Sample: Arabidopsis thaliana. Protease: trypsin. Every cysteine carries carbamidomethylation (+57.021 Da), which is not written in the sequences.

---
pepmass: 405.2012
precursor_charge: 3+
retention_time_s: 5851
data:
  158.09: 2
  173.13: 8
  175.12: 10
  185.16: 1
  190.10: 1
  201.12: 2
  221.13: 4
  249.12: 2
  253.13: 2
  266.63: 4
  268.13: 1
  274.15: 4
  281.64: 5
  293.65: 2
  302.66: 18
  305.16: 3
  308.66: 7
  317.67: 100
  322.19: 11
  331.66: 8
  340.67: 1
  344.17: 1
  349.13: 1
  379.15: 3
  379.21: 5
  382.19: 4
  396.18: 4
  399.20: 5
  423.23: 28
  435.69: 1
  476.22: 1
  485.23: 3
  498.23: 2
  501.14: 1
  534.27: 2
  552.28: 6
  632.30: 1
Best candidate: SLVLPVETFR + an iron(III) ion in place of three protons (+52.911 Da) (site open), 25%
Ion assignments:
| m/z | ion |
|---|---|
| 158.09 | y1-NH3 |
| 173.13 | a2 |
| 175.12 | y1 |
| 201.12 | b2 |
| 305.16 | y2-NH3 |
| 322.19 | y2 |
| 399.20 | p-H2O^3 |
| 423.23 | y3 |
| 498.23 | y8-H2O^2 |